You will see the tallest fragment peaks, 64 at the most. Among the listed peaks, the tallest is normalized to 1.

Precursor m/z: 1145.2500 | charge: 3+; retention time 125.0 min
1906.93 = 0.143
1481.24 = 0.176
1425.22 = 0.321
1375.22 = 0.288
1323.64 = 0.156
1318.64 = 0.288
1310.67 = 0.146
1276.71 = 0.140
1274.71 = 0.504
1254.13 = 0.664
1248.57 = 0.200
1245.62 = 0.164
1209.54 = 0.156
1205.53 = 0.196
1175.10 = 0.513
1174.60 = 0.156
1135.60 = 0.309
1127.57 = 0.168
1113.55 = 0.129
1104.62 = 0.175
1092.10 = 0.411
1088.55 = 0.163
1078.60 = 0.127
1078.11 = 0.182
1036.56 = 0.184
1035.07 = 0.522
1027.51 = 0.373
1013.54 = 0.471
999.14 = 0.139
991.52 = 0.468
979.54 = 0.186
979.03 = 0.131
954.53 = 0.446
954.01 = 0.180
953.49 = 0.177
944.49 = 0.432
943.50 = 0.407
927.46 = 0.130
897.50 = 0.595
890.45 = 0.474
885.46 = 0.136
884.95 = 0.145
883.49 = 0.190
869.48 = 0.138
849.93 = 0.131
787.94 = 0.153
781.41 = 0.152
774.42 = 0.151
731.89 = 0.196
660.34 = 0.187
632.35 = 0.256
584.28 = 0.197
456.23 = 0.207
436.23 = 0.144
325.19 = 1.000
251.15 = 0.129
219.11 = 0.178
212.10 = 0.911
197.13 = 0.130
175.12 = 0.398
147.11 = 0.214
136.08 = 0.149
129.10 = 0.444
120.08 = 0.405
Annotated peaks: 147.11 -> y1 +K | 632.35 -> y6 | 890.45 -> y9 +GNS | 1027.51 -> y10 +H | 849.93 -> y17²⁺ | 885.46 -> y18²⁺ +A | 1906.93 -> y19 +H | 1175.10 -> y23²⁺ | 1254.13 -> y25²⁺ +GT | 1318.64 -> y26²⁺ +E | 1375.22 -> y27²⁺ +L | 212.10 -> b2 +PN | 325.19 -> b3 +L | 456.23 -> b4 +M | 584.28 -> b5 +Q | 927.46 -> b8 +TLE | 129.10 -> y1-H2O | 1245.62 -> y25-NH3²⁺ | 1481.24 -> y29-NH3²⁺ | 781.41 -> b7-NH3 | 120.08 -> Imm-F
Potential peptides:
1. PNLMQTLEGTPVFVHAGPFAN[Deamidated]IAHGNSSVLADK - 0.75
2. PNLMQTLEGTPVFVHAGPFANIAHGNSSVLADK at M+1 - 0.15
A deamidated peptide is hard to tell from a heavier isotope of the unmodified one.
Protein match: Monofunctional C1-tetrahydrofolate synthase, mitochondrial (MTHFD1L, Q6UB35)
Taxon: Homo sapiens
Neutral mass: 3432.728 Da

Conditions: The material is from Homo sapiens. Sample conditions: run type: fraction series; strain: HEK293; material: cells; dose: 1 mg peptide; fraction: 04. Protease used: trypsin. Dissociation method: HCD.